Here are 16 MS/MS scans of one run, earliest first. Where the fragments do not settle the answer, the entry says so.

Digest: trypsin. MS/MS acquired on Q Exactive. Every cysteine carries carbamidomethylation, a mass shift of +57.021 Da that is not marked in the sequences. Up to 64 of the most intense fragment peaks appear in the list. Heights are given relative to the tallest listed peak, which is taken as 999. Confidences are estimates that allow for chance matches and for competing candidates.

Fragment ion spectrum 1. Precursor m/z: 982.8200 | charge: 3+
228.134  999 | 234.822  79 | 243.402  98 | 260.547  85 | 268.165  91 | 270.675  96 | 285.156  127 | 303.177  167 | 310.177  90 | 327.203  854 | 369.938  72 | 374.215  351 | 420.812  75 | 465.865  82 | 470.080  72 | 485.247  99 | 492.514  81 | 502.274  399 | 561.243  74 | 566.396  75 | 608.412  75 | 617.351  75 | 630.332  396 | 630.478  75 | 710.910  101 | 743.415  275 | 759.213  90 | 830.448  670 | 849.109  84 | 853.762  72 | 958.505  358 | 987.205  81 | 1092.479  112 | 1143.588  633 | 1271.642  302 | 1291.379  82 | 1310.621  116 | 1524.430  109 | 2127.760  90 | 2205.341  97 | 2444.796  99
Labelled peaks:
- y2, 303.177
- y3, 374.215
- y4, 502.274
- y5, 630.332
- y6, 743.415
- y7, 830.448
- y8, 958.505
- y10, 1143.588
- y11, 1271.642
- b2, 228.134
- b3, 327.203
- y4-NH3, 485.247
- b3-NH3, 310.177
- internal VGQ, 285.156
Likeliest peptide: NLVGQAPQGHSQSNQQQGQQSLQQAQR at M+1 (prob. 85%)

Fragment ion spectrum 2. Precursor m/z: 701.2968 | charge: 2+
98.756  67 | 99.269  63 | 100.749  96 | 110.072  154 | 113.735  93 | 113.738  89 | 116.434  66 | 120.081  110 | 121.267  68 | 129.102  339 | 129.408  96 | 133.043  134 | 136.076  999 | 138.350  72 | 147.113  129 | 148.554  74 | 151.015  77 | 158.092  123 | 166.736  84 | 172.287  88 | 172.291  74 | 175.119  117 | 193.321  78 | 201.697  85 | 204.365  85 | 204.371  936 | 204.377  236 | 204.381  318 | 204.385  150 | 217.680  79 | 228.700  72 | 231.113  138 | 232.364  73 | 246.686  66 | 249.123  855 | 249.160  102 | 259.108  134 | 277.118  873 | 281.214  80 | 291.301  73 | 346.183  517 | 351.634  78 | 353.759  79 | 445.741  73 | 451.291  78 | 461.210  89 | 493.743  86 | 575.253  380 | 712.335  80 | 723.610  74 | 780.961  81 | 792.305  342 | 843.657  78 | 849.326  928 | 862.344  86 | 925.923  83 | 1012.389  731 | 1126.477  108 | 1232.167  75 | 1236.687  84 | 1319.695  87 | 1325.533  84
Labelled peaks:
- y1, 175.119
- y3, 346.183
- y4, 461.210
- y6, 575.253
- y8, 792.305
- y9, 849.326
- y10, 1012.389
- b2, 277.118
- y1-NH3, 158.092
- b2-H2O, 259.108
- a2, 249.123
- immonium F, 120.081
- immonium C(cam), 133.043
- immonium Y, 136.076
Likeliest peptide: EFIYGGCGGN[Deamidated]GNR (prob. 98%)

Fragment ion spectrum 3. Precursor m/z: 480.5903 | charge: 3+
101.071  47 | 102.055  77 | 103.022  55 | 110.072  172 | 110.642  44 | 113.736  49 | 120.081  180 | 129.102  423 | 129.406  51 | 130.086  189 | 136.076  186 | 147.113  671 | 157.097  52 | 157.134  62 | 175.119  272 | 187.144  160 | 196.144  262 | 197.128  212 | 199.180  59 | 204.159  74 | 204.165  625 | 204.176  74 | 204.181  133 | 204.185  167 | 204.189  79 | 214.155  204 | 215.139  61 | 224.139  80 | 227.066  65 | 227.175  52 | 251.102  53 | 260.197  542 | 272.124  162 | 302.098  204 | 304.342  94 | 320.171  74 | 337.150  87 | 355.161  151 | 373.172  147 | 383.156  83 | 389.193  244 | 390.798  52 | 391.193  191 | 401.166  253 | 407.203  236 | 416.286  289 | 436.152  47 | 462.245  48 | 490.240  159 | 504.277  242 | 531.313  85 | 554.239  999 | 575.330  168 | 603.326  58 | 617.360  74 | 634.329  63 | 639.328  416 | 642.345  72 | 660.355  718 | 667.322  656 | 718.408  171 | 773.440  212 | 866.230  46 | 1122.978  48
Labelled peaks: no ion series assigned
Likeliest peptide: none found

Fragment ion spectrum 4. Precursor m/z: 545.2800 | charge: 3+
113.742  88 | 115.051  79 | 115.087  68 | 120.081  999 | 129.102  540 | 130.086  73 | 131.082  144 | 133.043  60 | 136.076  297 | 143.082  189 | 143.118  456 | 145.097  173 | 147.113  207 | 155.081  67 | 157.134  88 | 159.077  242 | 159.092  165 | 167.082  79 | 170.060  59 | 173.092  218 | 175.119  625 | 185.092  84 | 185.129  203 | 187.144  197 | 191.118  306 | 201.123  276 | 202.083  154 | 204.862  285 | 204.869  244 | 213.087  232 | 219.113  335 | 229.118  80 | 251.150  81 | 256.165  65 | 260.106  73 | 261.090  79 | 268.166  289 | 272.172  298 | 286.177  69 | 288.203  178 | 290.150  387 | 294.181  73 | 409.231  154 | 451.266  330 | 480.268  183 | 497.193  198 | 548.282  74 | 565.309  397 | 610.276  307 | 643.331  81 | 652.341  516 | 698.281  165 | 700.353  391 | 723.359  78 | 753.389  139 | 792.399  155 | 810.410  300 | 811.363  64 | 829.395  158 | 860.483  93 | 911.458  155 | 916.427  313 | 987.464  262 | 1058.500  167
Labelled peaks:
- y1, 175.119
- y2, 272.172
- y3, 409.231
- y4, 480.268
- y5, 643.331
- y6, 700.353
- y7, 829.395
- y8, 916.427
- y9, 987.464
- y10, 1058.500
- b2, 173.092
- b3, 286.177
- b2-H2O, 155.081
- b3-H2O, 268.166
- a2, 145.097
- internal IAA, 256.165
- internal AAF, 290.150
- immonium F, 120.081
- immonium Y, 136.076
Likeliest peptide: ATIAAFAASEGYAHPR at M+1 (prob. 99%)
Further peaks fit a co-eluting peptide: GGNMHLITGTSNYLR (3+, m/z 545.28): b2 115.051, y2 288.203, y3 451.266, b5 497.193, y4 565.309, b6 610.276, y5 652.341, b7 723.359, y6 753.389, y7 810.410, y8 911.458

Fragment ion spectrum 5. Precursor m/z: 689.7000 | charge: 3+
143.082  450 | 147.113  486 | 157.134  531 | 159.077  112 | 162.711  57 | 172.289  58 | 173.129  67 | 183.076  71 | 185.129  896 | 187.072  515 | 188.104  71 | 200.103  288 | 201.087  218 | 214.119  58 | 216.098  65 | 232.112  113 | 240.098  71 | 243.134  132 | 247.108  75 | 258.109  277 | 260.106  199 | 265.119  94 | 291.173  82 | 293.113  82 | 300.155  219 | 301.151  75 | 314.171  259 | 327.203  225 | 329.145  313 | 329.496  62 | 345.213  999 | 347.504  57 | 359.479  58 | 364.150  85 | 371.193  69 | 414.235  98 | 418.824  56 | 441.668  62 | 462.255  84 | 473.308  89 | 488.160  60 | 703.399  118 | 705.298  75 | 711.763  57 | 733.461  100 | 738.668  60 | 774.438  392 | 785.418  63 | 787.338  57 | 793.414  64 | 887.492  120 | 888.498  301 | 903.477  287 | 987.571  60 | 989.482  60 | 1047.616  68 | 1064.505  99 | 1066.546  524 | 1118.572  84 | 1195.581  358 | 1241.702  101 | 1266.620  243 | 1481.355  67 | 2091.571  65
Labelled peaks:
- y1, 147.113
- y3, 345.213
- y4, 473.308
- y6, 733.461
- y9, 1047.616
- y11, 1241.702
- b2, 143.082
- b3, 200.103
- b4, 329.145
- y3-H2O, 327.203
- a4, 301.151
- internal AGE-H2O, 240.098
- internal AGE, 258.109
- internal GEL, 300.155
- internal AGEL, 371.193
Likeliest peptide: AAGELYGYGHTNVLFKPTK at M+1 (prob. 99%)

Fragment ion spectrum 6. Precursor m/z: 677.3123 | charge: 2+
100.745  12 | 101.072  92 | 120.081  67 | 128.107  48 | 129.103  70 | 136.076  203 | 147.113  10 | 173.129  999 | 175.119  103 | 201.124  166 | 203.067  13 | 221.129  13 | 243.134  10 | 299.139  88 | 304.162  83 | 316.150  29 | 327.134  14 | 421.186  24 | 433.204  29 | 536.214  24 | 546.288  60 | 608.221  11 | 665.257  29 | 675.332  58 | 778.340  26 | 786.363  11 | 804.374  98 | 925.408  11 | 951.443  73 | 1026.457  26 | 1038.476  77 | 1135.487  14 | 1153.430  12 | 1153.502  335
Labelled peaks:
- y1, 175.119
- y2, 304.162
- y3, 433.204
- y4, 546.288
- y5, 675.332
- y6, 804.374
- y7, 951.443
- y8, 1038.476
- y9, 1153.502
- b2, 201.124
- b3, 316.150
- y6-H2O, 786.363
- y9-H2O, 1135.487
- a2, 173.129
- internal DS, 203.067
- internal EL, 243.134
- immonium F, 120.081
Likeliest peptide: TVDSFEELEER (prob. 99%)

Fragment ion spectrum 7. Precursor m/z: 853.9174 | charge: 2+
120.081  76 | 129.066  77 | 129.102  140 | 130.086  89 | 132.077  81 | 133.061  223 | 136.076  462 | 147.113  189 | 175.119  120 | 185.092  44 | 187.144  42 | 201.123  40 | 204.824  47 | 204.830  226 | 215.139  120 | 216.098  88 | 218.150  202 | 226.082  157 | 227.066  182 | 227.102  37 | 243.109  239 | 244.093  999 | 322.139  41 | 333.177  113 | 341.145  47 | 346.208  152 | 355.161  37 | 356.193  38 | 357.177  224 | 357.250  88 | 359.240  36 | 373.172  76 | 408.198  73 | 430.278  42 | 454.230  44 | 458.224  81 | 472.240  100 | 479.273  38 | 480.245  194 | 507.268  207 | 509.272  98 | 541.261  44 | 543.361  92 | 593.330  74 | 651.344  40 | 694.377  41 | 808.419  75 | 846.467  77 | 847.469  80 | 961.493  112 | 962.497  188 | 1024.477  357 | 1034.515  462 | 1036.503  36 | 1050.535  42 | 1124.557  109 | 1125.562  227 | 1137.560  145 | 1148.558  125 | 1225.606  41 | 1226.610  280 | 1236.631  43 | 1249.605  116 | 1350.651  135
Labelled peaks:
- y1, 147.113
- y2, 218.150
- y3, 333.177
- y4, 480.245
- y5, 593.330
- y6, 694.377
- y7, 808.419
- y9, 1034.515
- y10, 1148.558
- y11, 1249.605
- y12, 1350.651
- b2, 244.093
- b3, 357.177
- b4, 458.224
- y1-H2O, 129.102
- y1-NH3, 130.086
- y2-NH3, 201.123
- b2-H2O, 226.082
- b2-NH3, 227.066
- b5-H2O, 541.261
- a2, 216.098
- internal LT-CO, 187.144
- internal LT, 215.139
- internal PE, 227.102
- internal NPE, 341.145
- immonium F, 120.081
Likeliest peptide: N[Deamidated]QLTTNPENTIFDAK (prob. 85%); or NQ[Deamidated]LTTNPENTIFDAK (prob. 15%)
Too few site-determining ions to place the modification firmly.

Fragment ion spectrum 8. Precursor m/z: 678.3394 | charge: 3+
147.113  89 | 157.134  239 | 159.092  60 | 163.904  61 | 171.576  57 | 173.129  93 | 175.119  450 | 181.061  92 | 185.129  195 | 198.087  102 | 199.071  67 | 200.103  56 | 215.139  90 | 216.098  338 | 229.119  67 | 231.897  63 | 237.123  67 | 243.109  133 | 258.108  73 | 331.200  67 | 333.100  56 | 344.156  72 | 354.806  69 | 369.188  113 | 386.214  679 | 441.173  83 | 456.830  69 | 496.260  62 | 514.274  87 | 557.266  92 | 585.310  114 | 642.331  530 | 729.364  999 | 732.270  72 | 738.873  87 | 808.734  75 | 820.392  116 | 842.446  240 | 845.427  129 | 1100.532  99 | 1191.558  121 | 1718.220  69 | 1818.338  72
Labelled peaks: no ion series assigned
Likeliest peptide: unassigned

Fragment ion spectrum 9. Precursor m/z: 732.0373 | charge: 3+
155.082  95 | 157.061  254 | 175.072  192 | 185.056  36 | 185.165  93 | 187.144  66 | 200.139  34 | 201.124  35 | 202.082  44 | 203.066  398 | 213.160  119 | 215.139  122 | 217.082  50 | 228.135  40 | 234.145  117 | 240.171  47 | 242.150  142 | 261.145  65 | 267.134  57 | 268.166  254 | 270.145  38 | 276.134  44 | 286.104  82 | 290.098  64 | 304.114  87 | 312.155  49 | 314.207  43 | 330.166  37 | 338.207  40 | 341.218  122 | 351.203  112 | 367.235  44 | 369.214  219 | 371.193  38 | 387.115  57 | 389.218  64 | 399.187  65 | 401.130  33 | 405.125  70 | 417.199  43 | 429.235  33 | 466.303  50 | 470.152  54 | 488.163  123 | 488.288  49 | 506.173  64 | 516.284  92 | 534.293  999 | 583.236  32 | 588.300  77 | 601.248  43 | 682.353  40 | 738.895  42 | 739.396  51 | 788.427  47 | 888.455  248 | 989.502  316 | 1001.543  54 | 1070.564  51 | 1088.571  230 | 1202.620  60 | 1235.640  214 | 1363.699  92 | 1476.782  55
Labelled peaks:
- y2, 234.145
- y5, 588.300
- y8, 888.455
- y9, 989.502
- y10, 1088.571
- y11, 1235.640
- y12++, 682.353
- y13, 1476.782
- y13++, 738.895
- y14++, 788.427
- b2, 203.066
- b3, 290.098
- b4, 405.125
- b5, 506.173
- y10-H2O, 1070.564
- b2-H2O, 185.056
- b4-H2O, 387.115
- b5-H2O, 488.163
- b6-H2O, 601.248
- a2, 175.072
- internal SDT-H2O, 286.104
- internal SDT, 304.114
- internal DTI-H2O, 312.155
- internal TIV, 314.207
- internal DTI, 330.166
- internal VLQ, 341.218
- internal LQF, 389.218
- internal SDTI, 417.199
- internal DTIV, 429.235
- internal VLQF, 488.288
- y13++ isotope, 739.396
Likeliest peptide: SDSDTIVLQFVTGSRPQESK (prob. 75%)

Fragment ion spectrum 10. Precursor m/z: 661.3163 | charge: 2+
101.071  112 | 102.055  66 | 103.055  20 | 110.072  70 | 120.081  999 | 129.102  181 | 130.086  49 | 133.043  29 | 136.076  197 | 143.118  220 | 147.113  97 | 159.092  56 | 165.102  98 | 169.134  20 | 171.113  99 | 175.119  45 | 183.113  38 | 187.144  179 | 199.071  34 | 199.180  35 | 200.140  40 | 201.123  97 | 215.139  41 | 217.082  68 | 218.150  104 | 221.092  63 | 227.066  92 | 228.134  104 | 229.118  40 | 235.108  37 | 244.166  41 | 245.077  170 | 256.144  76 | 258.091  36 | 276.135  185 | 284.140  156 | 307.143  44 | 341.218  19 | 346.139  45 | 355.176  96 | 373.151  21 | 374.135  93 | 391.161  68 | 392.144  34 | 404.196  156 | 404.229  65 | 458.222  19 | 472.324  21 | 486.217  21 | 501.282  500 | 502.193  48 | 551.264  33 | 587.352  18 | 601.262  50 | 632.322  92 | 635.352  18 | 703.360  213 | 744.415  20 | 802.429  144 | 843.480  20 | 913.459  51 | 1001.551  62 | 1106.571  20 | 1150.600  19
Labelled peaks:
- y1, 147.113
- y2, 218.150
- y3, 404.229
- y4, 501.282
- y5, 632.322
- y6, 703.360
- y7, 802.429
- b2, 245.077
- b3, 392.144
- y1-H2O, 129.102
- y1-NH3, 130.086
- y2-H2O, 200.140
- y2-NH3, 201.123
- y8-NH3, 913.459
- b2-H2O, 227.066
- b3-H2O, 374.135
- b4-H2O, 502.193
- b5-H2O, 601.262
- a1, 102.055
- a2, 217.082
- internal VA-CO, 143.118
- internal VA, 171.113
- internal QV, 228.134
- internal PW-CO, 256.144
- internal FQ, 276.135
- internal PW, 284.140
- internal PWA, 355.176
- internal DFQ, 391.161
- internal AMPW, 486.217
- immonium Q, 101.071
- immonium F, 120.081
- immonium W, 159.092
Likeliest peptide: EDFQVAMPWAK (prob. 75%)

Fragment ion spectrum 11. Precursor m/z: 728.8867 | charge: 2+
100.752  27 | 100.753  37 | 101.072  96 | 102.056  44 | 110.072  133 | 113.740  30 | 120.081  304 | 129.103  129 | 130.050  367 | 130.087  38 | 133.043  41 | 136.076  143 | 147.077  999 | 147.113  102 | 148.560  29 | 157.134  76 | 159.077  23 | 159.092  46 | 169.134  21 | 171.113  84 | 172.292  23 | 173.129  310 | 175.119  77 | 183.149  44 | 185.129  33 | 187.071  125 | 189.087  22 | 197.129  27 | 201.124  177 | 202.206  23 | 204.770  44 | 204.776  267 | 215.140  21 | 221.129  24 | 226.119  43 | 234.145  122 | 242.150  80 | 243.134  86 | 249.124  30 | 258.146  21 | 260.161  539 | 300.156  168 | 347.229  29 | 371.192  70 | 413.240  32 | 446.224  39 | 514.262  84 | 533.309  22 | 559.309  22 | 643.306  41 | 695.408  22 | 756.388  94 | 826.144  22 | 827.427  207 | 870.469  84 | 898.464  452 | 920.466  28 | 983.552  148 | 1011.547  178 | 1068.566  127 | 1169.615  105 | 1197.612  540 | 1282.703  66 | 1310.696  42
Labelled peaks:
- y1, 147.077
- y2, 260.161
- y4, 446.224
- y5, 559.309
- b4, 514.262
- b5, 643.306
- b6, 756.388
- b7, 827.427
- b8, 898.464
- b9, 1011.547
- b10, 1068.566
- b11, 1197.612
- b12, 1310.696
- y1-NH3, 130.050
- y2-H2O, 242.150
- y2-NH3, 243.134
- y3-H2O, 371.192
- a8, 870.469
- a9, 983.552
- a11, 1169.615
- a12, 1282.703
- internal IA-CO, 157.134
- internal GE-CO, 159.077
- internal LG, 171.113
- internal IA, 185.129
- internal GE, 187.071
- internal LGE, 300.156
- internal LGEL, 413.240
- immonium Q, 101.072
- immonium E, 102.056
Likeliest peptide: RLEDEIAALGELQ (prob. 75%)

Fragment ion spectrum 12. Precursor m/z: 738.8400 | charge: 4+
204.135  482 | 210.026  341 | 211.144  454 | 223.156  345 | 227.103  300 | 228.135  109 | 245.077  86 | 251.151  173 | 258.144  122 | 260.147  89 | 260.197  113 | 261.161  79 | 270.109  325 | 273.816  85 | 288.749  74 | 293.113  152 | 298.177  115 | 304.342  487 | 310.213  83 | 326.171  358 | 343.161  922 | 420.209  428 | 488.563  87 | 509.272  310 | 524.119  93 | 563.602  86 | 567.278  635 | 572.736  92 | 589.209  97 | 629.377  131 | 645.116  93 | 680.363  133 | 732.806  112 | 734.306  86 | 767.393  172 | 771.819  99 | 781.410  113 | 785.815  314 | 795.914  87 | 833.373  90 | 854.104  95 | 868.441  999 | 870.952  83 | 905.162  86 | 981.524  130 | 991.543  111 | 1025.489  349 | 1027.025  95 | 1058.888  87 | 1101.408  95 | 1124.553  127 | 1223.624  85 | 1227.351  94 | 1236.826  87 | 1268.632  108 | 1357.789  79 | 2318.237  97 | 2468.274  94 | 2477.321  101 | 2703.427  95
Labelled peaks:
- y2, 204.135
- y4, 420.209
- y5, 567.278
- y6, 680.363
- y7, 767.393
- y8, 868.441
- y9, 981.524
- y12, 1268.632
- b2, 251.151
- a2, 223.156
Likeliest peptide: HIDCAYAYSNEDEIGETLTSIFSEGK at M+3 (prob. 85%)

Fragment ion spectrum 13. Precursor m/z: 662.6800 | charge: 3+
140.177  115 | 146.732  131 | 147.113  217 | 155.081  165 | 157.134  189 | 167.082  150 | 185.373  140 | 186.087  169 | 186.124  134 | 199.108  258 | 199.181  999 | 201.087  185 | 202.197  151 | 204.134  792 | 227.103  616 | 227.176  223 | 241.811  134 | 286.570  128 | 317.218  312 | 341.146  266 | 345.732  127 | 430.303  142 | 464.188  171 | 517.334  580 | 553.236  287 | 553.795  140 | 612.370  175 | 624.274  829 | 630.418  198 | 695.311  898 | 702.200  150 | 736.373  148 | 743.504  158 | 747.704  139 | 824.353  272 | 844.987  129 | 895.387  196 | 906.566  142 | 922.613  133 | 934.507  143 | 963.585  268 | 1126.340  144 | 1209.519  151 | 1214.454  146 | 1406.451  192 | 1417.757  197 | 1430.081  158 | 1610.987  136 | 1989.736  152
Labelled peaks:
- y1, 147.113
- y2, 204.134
- y3, 317.218
- y4, 430.303
- y5, 517.334
- y6, 630.418
- y7, 743.504
- y8, 906.566
- y9, 963.585
- b6, 553.236
- b7, 624.274
- b8, 695.311
- b9, 824.353
- b10, 895.387
- y2-H2O, 186.124
- b5-H2O, 464.188
- internal QG, 186.087
- internal LL-CO, 199.181
- internal AE, 201.087
- internal LL, 227.176
Likeliest peptide: DHGATAAAEAQGYLLSILGK (prob. 75%)

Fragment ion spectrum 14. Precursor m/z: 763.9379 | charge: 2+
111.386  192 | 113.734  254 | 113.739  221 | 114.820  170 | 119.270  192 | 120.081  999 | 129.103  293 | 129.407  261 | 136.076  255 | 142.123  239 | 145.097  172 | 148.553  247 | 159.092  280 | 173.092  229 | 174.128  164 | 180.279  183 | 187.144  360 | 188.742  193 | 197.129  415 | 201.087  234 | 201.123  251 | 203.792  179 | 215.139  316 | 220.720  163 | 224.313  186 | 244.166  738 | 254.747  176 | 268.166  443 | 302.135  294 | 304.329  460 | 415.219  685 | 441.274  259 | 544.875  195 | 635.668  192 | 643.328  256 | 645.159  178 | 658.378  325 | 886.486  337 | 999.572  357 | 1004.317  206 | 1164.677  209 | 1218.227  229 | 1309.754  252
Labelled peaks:
- y2, 244.166
- y6, 658.378
- y8, 886.486
- y9, 999.572
- b2, 215.139
- b4, 415.219
- y1-H2O, 129.103
- b2-H2O, 197.129
- b3-H2O, 268.166
- a2, 187.144
- internal TAE, 302.135
- internal LDIV, 441.274
Likeliest peptide: ITAEILDIVSN[Deamidated]LPK (prob. 80%)

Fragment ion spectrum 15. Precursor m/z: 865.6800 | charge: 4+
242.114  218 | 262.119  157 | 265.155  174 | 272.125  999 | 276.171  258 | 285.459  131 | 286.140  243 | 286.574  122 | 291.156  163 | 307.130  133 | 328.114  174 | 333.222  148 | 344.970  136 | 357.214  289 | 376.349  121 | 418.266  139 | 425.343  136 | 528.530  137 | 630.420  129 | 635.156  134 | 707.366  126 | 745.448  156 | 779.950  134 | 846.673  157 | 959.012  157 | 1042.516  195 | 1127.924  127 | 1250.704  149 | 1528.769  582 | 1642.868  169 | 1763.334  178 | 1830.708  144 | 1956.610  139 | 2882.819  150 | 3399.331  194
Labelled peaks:
- y4, 418.266
- y6, 630.420
- y7, 745.448
- y14, 1528.769
- y17++, 959.012
- b3, 272.125
- y13-H2O++, 707.366
- internal GDI, 286.140
- internal PDD, 328.114
Likeliest peptide: VGDIYPVGHTCDLDFKIPDDVDIEDLVGTLK at M+1 (prob. 60%)

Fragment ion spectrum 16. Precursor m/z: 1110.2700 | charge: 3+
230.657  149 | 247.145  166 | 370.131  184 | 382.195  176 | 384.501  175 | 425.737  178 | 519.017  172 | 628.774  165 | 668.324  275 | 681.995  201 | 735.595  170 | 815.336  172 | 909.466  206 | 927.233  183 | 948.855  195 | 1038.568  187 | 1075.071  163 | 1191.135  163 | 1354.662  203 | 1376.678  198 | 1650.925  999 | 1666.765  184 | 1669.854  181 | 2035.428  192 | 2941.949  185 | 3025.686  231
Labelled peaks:
- y16, 1650.925
- b9, 909.466
- b13, 1354.662
Likeliest peptide: LQPPSGSELPAYNPILPPSAITQVMLIANPAK at M+1 (prob. 45%); or LQPPSGSELPAYN[Deamidated]PILPPSAITQVMLIANPAK (prob. 15%)
Deamidation and a 13C precursor both add about 1 Da.